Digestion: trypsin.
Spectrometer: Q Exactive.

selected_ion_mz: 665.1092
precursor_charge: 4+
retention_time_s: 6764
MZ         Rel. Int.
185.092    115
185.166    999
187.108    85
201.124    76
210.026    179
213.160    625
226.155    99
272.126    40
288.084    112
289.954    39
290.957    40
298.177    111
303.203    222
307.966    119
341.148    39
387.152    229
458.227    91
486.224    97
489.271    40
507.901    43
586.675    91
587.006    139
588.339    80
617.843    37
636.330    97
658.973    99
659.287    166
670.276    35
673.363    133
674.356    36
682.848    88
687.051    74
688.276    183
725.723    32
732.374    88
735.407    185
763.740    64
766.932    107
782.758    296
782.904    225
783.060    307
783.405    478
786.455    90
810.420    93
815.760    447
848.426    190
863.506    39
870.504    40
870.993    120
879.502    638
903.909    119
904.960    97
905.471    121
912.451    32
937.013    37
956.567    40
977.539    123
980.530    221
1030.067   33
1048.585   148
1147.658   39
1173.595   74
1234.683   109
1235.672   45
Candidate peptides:
1) LVVGDDVSDPKQGISVANKFVADGVK (prob. 0.99)
Modified residues: none
Formula: C117H193N31O39
Calculated mass: 2656.4072 Da
Intensity explained: 58%
Stretches of unproven order: L1-V2, P10-K11, Q12-I14, A22-D23, G24-K26
Assignments: 303.203 y3; 489.271 y5; 588.339 y6; 735.407 y7; 863.506 y8; 977.539 y9; 1048.585 y10; 1147.658 y11; 1234.683 y12; 617.843 y12++; 766.932 y15++; 879.502 y17++; 586.675 y17+++; 937.013 y18++; 980.530 y19++; 1030.067 y20++; 687.051 y20+++; 763.740 y22+++; 1173.595 y23++; 815.760 y24+++; 213.160 b2; 870.504 y17-H2O++; 870.993 y17-NH3++; 185.166 a2; 187.108 internal VS; 201.124 internal IS; 226.155 internal PK; 272.126 internal VGD; 288.084 internal GDD; 387.152 internal VGDD; 587.006 y17+++ isotope